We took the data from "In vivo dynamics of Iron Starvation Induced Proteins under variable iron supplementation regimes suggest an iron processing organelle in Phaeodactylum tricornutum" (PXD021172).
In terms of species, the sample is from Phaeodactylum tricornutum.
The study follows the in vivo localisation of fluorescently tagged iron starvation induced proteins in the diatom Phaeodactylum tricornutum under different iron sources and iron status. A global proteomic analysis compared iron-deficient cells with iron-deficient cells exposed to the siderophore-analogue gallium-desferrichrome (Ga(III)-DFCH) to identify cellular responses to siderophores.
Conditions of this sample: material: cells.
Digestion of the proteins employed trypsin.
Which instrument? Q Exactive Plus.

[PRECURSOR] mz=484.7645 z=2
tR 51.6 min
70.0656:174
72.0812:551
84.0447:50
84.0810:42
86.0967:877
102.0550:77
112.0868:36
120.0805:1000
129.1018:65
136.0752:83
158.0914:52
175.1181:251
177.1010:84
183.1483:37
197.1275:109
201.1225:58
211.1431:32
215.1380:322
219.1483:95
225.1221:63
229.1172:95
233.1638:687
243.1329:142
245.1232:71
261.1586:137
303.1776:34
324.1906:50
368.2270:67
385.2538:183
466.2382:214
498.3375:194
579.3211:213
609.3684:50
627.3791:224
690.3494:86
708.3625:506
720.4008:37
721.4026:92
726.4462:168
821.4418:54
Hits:
  FIELGFSR, 99%
Formula: C46H69N11O12
Monoisotopic mass: 967.5127 Da
Precursor mass error: +1.8 ppm
Backbone bonds with an ion: 5 of 7
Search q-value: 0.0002
Species: Phaeodactylum tricornutum
Neutral mass: 967.514 Da
Order taken from the database: G5-S7
Marked peaks:
Imm-E-H2O: 84.0447
Imm-L/I: 86.0967
Imm-E: 102.0550
Imm-R-NH3: 112.0868
Imm-F: 120.0805
y1-NH3: 158.0914
y1: 175.1181
a2: 233.1638
y2-NH3: 245.1232
b2: 261.1586
y4: 466.2382
y5: 579.3211
y6-H2O: 690.3494
y6: 708.3625
y7: 821.4418
Apparently also in the isolation window: ELVELPLR/2 at m/z 484.79, with b2 243.1329, y3 385.2538, y4 498.3375, y5 627.3791, y6 726.4462